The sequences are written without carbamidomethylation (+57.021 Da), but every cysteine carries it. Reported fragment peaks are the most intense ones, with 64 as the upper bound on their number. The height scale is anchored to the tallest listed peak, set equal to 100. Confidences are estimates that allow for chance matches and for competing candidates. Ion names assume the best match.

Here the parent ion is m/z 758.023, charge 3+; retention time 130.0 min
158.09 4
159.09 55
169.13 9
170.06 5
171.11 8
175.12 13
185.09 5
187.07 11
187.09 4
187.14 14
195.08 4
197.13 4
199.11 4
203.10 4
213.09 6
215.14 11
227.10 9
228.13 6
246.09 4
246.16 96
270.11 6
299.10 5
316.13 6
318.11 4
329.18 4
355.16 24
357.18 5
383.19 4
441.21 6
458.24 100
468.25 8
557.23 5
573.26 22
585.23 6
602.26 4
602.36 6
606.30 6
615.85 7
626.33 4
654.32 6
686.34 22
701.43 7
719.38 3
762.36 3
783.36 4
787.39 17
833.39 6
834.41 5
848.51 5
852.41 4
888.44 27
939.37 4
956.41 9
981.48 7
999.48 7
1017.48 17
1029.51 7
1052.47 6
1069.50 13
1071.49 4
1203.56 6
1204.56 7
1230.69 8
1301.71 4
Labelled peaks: 458.24 = y4, 246.16 = y2, 159.09 = imm W, 888.44 = y8, 355.16 = PEQ internal, 573.26 = y5, 686.34 = y6, 787.39 = y7, 1017.48 = y9, 187.14 = TL-CO internal, 1069.50 = b10, 175.12 = y1, 187.07 = GE internal, 215.14 = TL internal, 956.41 = b9, 227.10 = PE internal, 171.11 = b2, 468.25 = PEQL internal, 999.48 = y9-H2O, 1204.56 = y10 isotope, 1203.56 = y10, 585.23 = b6-NH3, 316.13 = WE internal, 1052.47 = b10-NH3, 228.13 = b3, 441.21 = y4-NH3, 654.32 = PEQLW internal, 213.09 = DP internal, 357.18 = b4, 185.09 = DP-CO internal, 199.11 = PE-CO internal, 602.26 = b6, 783.36 = PEQLWE internal, 197.13 = TL-H2O internal, 246.09 = MN internal, 329.18 = a4, 318.11 = GEM internal, 158.09 = y1-NH3, 203.10 = TT internal
Candidates, best first:
#1 GLGEMNPEQLWETTLDPDAR (99%)
Modifications: none; Cleavages seen: 14 of 19; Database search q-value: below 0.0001; Protein: DNA gyrase subunit B (gyrB, Q5LWU8); Protein positions: 742-761; Organism: Ruegeria pomeroyi; Order taken from the database: G1-L2, M5-N6, P7-Q9, P17-D18

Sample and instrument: The study's record names Alteromonas macleodii and Ruegeria pomeroyi DSS-3. Sample conditions: strain: DSS-3; material: cells; medium: acetate. Digested with trypsin. The mass spectrometer used for acquisition was Orbitrap Fusion.